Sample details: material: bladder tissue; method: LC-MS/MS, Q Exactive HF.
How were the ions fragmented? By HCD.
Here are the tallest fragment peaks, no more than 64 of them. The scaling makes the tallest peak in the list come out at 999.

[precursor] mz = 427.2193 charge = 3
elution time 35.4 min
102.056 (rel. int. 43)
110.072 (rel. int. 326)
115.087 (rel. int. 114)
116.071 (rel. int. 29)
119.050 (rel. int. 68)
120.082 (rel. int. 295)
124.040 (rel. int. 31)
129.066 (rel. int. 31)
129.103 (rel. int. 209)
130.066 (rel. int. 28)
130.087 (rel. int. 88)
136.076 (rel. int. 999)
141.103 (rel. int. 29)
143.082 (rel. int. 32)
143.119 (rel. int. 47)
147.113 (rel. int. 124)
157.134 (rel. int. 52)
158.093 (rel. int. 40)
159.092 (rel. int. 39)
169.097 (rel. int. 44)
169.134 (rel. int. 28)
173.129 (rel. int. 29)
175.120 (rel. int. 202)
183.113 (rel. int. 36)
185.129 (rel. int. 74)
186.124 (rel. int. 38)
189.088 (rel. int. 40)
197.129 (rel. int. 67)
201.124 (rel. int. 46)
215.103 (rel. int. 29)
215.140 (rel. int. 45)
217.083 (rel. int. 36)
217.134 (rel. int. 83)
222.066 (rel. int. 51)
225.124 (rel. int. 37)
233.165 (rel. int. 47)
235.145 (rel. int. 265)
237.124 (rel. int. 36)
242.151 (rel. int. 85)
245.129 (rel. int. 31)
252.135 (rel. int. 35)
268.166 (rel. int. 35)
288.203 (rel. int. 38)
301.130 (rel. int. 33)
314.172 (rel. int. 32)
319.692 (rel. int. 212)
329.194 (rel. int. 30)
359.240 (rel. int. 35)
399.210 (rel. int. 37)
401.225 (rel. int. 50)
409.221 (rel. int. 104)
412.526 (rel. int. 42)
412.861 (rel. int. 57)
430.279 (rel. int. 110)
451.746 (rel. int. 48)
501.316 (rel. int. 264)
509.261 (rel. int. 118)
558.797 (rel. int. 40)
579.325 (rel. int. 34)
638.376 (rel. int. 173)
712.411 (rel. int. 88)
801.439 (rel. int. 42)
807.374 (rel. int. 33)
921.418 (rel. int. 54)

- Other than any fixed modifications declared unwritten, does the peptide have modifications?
  Nope.

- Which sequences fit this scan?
  YVDTYHAAALR
Assignment confidence: 99%
Runners-up: none

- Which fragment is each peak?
  Imm-Y 136.076
Imm-H 110.072
a2 235.145
y5 501.316
y6 2+ 319.692
y1 175.120
y6 638.376
y9 2+ 509.261
internal-AA-CO 115.087
y4 430.279
internal-AL 185.129
b8 921.418
internal-AL-CO 157.134
y7 2+ 401.225
y8 2+ 451.746
y7 801.439
internal-DT-CO 189.088
y10 2+ 558.797
y1-NH3 158.093
y2 288.203
internal-DT 217.083
y3 359.240
internal-YH 301.130
internal-AA 143.082
b2-H2O 245.129
internal-VD 215.103

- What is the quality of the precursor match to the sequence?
  theoretical_mz=427.2192; error=+0.3 ppm.

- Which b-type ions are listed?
  b8.

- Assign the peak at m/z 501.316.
  Peak at m/z 501.316, assigned y5: the last 5 residues (AAALR), charge 1+.